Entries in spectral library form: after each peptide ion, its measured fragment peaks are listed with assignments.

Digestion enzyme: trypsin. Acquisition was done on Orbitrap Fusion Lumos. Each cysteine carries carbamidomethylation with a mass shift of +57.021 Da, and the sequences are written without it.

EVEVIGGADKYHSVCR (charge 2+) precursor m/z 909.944
m/z=102.05, intensity=5, label=a1
m/z=129.10, intensity=2
m/z=148.06, intensity=2
m/z=175.12, intensity=4, label=y1
m/z=183.11, intensity=12
m/z=185.16, intensity=2
m/z=201.12, intensity=21, label=a2
m/z=211.11, intensity=15, label=b2-H2O
m/z=229.12, intensity=24, label=b2
m/z=244.13, intensity=1, label=DK internal
m/z=301.12, intensity=1
m/z=312.16, intensity=3
m/z=318.12, intensity=1, label=y2-NH3
m/z=328.18, intensity=2, label=VEV internal
m/z=330.17, intensity=1, label=a3
m/z=335.15, intensity=4, label=y2
m/z=340.15, intensity=17, label=b3-H2O
m/z=342.20, intensity=1, label=EVI internal
m/z=356.18, intensity=2
m/z=358.16, intensity=44, label=b3
m/z=393.21, intensity=1
m/z=411.22, intensity=4
m/z=414.20, intensity=2
m/z=429.23, intensity=3, label=a4
m/z=434.22, intensity=2, label=y3
m/z=439.22, intensity=5, label=b4-H2O
m/z=457.23, intensity=13, label=b4
m/z=471.25, intensity=1
m/z=521.25, intensity=12, label=y4
m/z=574.26, intensity=1
m/z=592.27, intensity=1
m/z=598.28, intensity=1
m/z=641.28, intensity=2, label=y5-NH3
m/z=658.31, intensity=15, label=y5
m/z=673.31, intensity=1, label=y12-NH3++
m/z=729.34, intensity=2
m/z=786.89, intensity=2, label=y14-H2O++
m/z=787.38, intensity=2, label=y14-NH3++
m/z=821.37, intensity=14, label=y6
m/z=892.42, intensity=1
m/z=915.43, intensity=1
m/z=932.45, intensity=3
m/z=949.47, intensity=29, label=y7
m/z=1047.47, intensity=1, label=y8-NH3
m/z=1064.49, intensity=10, label=y8
m/z=1135.53, intensity=6, label=y9
m/z=1189.53, intensity=2
m/z=1192.55, intensity=20, label=y10
m/z=1231.56, intensity=2, label=y11-H2O
m/z=1232.55, intensity=5, label=y11-NH3
m/z=1249.57, intensity=100, label=y11
m/z=1345.63, intensity=2, label=y12-NH3
m/z=1346.65, intensity=1
m/z=1362.66, intensity=57, label=y12
m/z=1461.72, intensity=10
m/z=1461.73, intensity=4, label=y13
m/z=1590.75, intensity=4
m/z=1590.77, intensity=10, label=y14
m/z=1800.86, intensity=12
Probability correct: 99%

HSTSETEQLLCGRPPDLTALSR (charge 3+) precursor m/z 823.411
m/z=110.07, intensity=100, label=imm H
m/z=129.10, intensity=3
m/z=152.08, intensity=4
m/z=159.09, intensity=9
m/z=175.12, intensity=22, label=y1
m/z=179.09, intensity=8
m/z=180.08, intensity=7
m/z=185.16, intensity=20
m/z=195.09, intensity=5
m/z=197.10, intensity=9, label=a2
m/z=201.11, intensity=3
m/z=207.09, intensity=17, label=b2-H2O
m/z=213.16, intensity=6
m/z=225.10, intensity=45, label=b2
m/z=229.10, intensity=7
m/z=245.12, intensity=4, label=y2-NH3
m/z=246.10, intensity=6
m/z=308.13, intensity=3, label=b3-H2O
m/z=328.18, intensity=3
m/z=330.13, intensity=4
m/z=359.15, intensity=3, label=TEQ internal
m/z=417.14, intensity=4
m/z=443.22, intensity=3
m/z=488.19, intensity=3
m/z=591.83, intensity=3, label=y11++
m/z=660.40, intensity=47, label=y6
m/z=716.42, intensity=16
m/z=717.43, intensity=8
m/z=817.40, intensity=13, label=prec-H2O+++
m/z=831.45, intensity=5
m/z=900.38, intensity=4, label=b8
m/z=945.48, intensity=16
m/z=952.52, intensity=3, label=y9-NH3
m/z=969.53, intensity=45, label=y9
m/z=1013.46, intensity=3, label=b9
m/z=1016.52, intensity=23
m/z=1019.53, intensity=4, label=y18-H2O++
m/z=1113.57, intensity=8, label=y20-H2O++
m/z=1122.57, intensity=35, label=y20++
m/z=1123.55, intensity=13
m/z=1157.08, intensity=11, label=y21-H2O++
m/z=1157.57, intensity=11, label=y21-NH3++
m/z=1165.62, intensity=5, label=y11-NH3
m/z=1166.09, intensity=45, label=y21++
m/z=1167.06, intensity=17
m/z=1171.07, intensity=12
m/z=1202.60, intensity=15
m/z=1317.62, intensity=4
m/z=1325.65, intensity=12, label=y12-NH3
m/z=1342.69, intensity=8, label=y12
m/z=1432.66, intensity=17
m/z=1438.75, intensity=5, label=y13-NH3
m/z=1455.78, intensity=8, label=y13
m/z=1568.86, intensity=12, label=y14
m/z=1696.91, intensity=21, label=y15
m/z=1825.96, intensity=15, label=y16
m/z=1927.00, intensity=35, label=y17
m/z=2056.05, intensity=16, label=y18
m/z=2125.06, intensity=5, label=y19-H2O
m/z=2143.07, intensity=45, label=y19
m/z=2200.09, intensity=14
m/z=2226.10, intensity=19, label=y20-H2O
m/z=2406.19, intensity=4
m/z=2432.20, intensity=8
Probability correct: 99%

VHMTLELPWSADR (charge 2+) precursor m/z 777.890
m/z=110.07, intensity=21, label=imm H
m/z=129.10, intensity=1
m/z=138.07, intensity=1
m/z=164.12, intensity=4
m/z=166.06, intensity=34
m/z=175.12, intensity=23, label=y1
m/z=193.11, intensity=7
m/z=193.14, intensity=1
m/z=209.14, intensity=17, label=a2
m/z=220.11, intensity=29
m/z=233.10, intensity=2, label=MT internal
m/z=237.13, intensity=86, label=b2
m/z=241.11, intensity=3, label=HM-CO internal
m/z=243.13, intensity=2, label=LE internal
m/z=256.15, intensity=2, label=PW-CO internal
m/z=269.11, intensity=18, label=HM internal
m/z=284.14, intensity=3, label=PW internal
m/z=290.15, intensity=1, label=y2
m/z=308.12, intensity=2
m/z=334.13, intensity=1
m/z=350.16, intensity=3, label=b3-H2O
m/z=352.14, intensity=2, label=HMT-H2O internal
m/z=361.18, intensity=1, label=y3
m/z=368.17, intensity=35, label=b3
m/z=370.15, intensity=3, label=HMT internal
m/z=371.17, intensity=1, label=PWS internal
m/z=398.15, intensity=3
m/z=424.20, intensity=3
m/z=448.22, intensity=4, label=y4
m/z=451.21, intensity=6, label=b4-H2O
m/z=465.23, intensity=1
m/z=469.22, intensity=7, label=b4
m/z=475.22, intensity=2, label=MTLE internal
m/z=483.24, intensity=2, label=HMTL internal
m/z=554.32, intensity=1
m/z=557.23, intensity=3, label=PWSAD internal
m/z=564.30, intensity=2, label=b5-H2O
m/z=582.30, intensity=3, label=b5
m/z=612.28, intensity=4
m/z=634.29, intensity=2, label=y5
m/z=671.31, intensity=3
m/z=693.34, intensity=2, label=b6-H2O
m/z=711.35, intensity=8, label=b6
m/z=713.33, intensity=1, label=y6-H2O
m/z=714.32, intensity=9, label=y6-NH3
m/z=725.37, intensity=3
m/z=731.35, intensity=45, label=y6
m/z=760.37, intensity=3
m/z=824.44, intensity=2, label=b7
m/z=826.42, intensity=2, label=y7-H2O
m/z=827.41, intensity=2, label=y7-NH3
m/z=844.43, intensity=30, label=y7
m/z=955.46, intensity=5, label=y8-H2O
m/z=973.47, intensity=30, label=y8
m/z=1086.55, intensity=29, label=y9
m/z=1143.58, intensity=4
m/z=1169.59, intensity=7, label=y10-H2O
m/z=1187.60, intensity=71, label=y10
m/z=1274.62, intensity=1
m/z=1300.63, intensity=11, label=y11-H2O
m/z=1318.64, intensity=100, label=y11
m/z=1437.70, intensity=8, label=y12-H2O
m/z=1455.70, intensity=13, label=y12
m/z=1536.77, intensity=2
Probability correct: 99%

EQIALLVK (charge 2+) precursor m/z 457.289
m/z=102.05, intensity=17, label=a1
m/z=129.07, intensity=57
m/z=129.10, intensity=19, label=y1-H2O
m/z=130.09, intensity=17, label=y1-NH3
m/z=147.08, intensity=11
m/z=147.11, intensity=49, label=y1
m/z=157.06, intensity=3
m/z=157.13, intensity=8, label=IA-CO internal
m/z=169.13, intensity=9
m/z=185.13, intensity=24, label=IA internal
m/z=185.16, intensity=8, label=LV-CO internal
m/z=186.12, intensity=5
m/z=195.08, intensity=10
m/z=197.13, intensity=26
m/z=199.18, intensity=4, label=LL-CO internal
m/z=212.10, intensity=23
m/z=213.16, intensity=5, label=LV internal
m/z=214.12, intensity=3
m/z=216.10, intensity=5
m/z=223.07, intensity=11
m/z=226.08, intensity=3
m/z=227.17, intensity=10, label=LL internal
m/z=228.17, intensity=6, label=y2-H2O
m/z=240.10, intensity=66, label=b2-H2O
m/z=241.08, intensity=8, label=b2-NH3
m/z=242.19, intensity=2
m/z=243.11, intensity=8
m/z=243.19, intensity=3
m/z=244.09, intensity=3
m/z=245.13, intensity=3
m/z=246.18, intensity=50, label=y2
m/z=253.19, intensity=8
m/z=258.11, intensity=16, label=b2
m/z=260.20, intensity=17
m/z=261.20, intensity=20
m/z=298.21, intensity=73, label=IAL internal
m/z=308.16, intensity=17
m/z=310.21, intensity=5
m/z=311.21, intensity=11
m/z=325.19, intensity=22
m/z=326.24, intensity=3
m/z=336.16, intensity=10
m/z=353.18, intensity=35, label=b3-H2O
m/z=359.26, intensity=53, label=y3
m/z=369.29, intensity=5
m/z=372.15, intensity=5
m/z=383.30, intensity=8
m/z=397.28, intensity=20, label=ALLV internal
m/z=400.15, intensity=6
m/z=407.19, intensity=9
m/z=409.24, intensity=8
m/z=411.29, intensity=17, label=IALL internal
m/z=424.22, intensity=24, label=b4-H2O
m/z=439.17, intensity=2
m/z=472.35, intensity=39, label=y4
m/z=510.37, intensity=3
m/z=520.28, intensity=3
m/z=522.33, intensity=4
m/z=537.30, intensity=5, label=b5-H2O
m/z=543.39, intensity=100, label=y5
m/z=656.47, intensity=67, label=y6
m/z=686.40, intensity=3
m/z=766.51, intensity=11
m/z=767.50, intensity=13, label=y7-NH3
Probability correct: 99%

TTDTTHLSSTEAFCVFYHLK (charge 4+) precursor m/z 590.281
m/z=102.05, intensity=11, label=imm E
m/z=110.07, intensity=17, label=imm H
m/z=112.08, intensity=6
m/z=120.08, intensity=100, label=imm F
m/z=129.10, intensity=6, label=y1-H2O
m/z=130.09, intensity=40, label=y1-NH3
m/z=133.04, intensity=32, label=imm C(cam)
m/z=136.08, intensity=4, label=imm Y
m/z=147.11, intensity=11, label=y1
m/z=157.10, intensity=17
m/z=165.10, intensity=6
m/z=175.11, intensity=32, label=a2
m/z=178.19, intensity=5
m/z=185.09, intensity=5, label=b2-H2O
m/z=189.09, intensity=5, label=ST internal
m/z=191.12, intensity=5
m/z=203.10, intensity=20, label=b2
m/z=232.11, intensity=10
m/z=251.15, intensity=13, label=HL internal
m/z=260.20, intensity=11, label=y2
m/z=300.12, intensity=5, label=b3-H2O
m/z=301.13, intensity=13, label=YH internal
m/z=308.11, intensity=5, label=FC internal
m/z=397.26, intensity=31, label=y3
m/z=414.22, intensity=9
m/z=448.20, intensity=23, label=FYH internal
m/z=455.19, intensity=6
m/z=528.24, intensity=5
m/z=534.27, intensity=6
m/z=547.27, intensity=7, label=VFYH internal
m/z=556.75, intensity=5
m/z=560.32, intensity=29, label=y4
m/z=568.27, intensity=7
m/z=569.75, intensity=8
m/z=629.30, intensity=5
m/z=655.31, intensity=9
m/z=660.35, intensity=5
m/z=664.83, intensity=5
m/z=707.39, intensity=78, label=y5
m/z=806.46, intensity=61, label=y6
m/z=820.38, intensity=9
m/z=825.38, intensity=10
m/z=857.39, intensity=4, label=b8
m/z=908.42, intensity=5
m/z=928.43, intensity=6
m/z=954.42, intensity=7
m/z=966.48, intensity=93, label=y7
m/z=970.48, intensity=6, label=y16++
m/z=972.42, intensity=12, label=b17-H2O++
m/z=973.44, intensity=6
m/z=1027.46, intensity=10
m/z=1027.47, intensity=7, label=b10-H2O
m/z=1043.46, intensity=26
m/z=1045.48, intensity=4, label=b10
m/z=1073.48, intensity=8
m/z=1113.55, intensity=27, label=y8
m/z=1144.51, intensity=12
m/z=1156.52, intensity=12, label=b11-H2O
m/z=1174.52, intensity=5, label=b11
m/z=1184.60, intensity=8, label=y9
m/z=1190.53, intensity=10
m/z=1209.54, intensity=10
m/z=1227.55, intensity=9, label=b12-H2O
m/z=1245.56, intensity=22, label=b12
Probability correct: 99%